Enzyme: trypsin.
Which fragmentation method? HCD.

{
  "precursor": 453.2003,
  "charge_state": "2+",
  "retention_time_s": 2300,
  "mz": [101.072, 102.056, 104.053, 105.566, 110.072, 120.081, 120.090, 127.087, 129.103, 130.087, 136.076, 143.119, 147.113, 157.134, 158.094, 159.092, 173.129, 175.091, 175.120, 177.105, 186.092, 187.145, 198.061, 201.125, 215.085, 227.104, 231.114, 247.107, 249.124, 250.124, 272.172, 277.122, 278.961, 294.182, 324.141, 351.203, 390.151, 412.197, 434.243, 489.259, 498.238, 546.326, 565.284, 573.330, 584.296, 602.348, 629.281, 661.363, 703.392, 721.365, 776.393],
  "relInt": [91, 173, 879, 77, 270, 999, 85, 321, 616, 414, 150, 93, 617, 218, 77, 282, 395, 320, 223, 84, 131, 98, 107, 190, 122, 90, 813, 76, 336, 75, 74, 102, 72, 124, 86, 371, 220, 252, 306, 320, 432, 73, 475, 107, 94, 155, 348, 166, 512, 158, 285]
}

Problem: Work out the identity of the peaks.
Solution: 102.056 (a1); 104.053 (immonium M); 120.081 (immonium F); 129.103 (y1-H2O); 130.087 (y1-NH3); 147.113 (y1); 249.124 (a2); 277.122 (b2); 294.182 (y2); 351.203 (y3); 390.151 (b3-H2O); 434.243 (y4-CH4SO); 498.238 (y4); 565.284 (y5-CH4SO); 629.281 (y5)

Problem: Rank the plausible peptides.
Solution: EFMM(+15.99)GFK [99%]

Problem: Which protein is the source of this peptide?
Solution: Small ribosomal subunit protein bS21m (MRP21, P38175), residues 157 to 163.

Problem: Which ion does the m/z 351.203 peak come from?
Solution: Peak m/z 351.203 -> y3: the last 3 residues (GFK), charge 1+.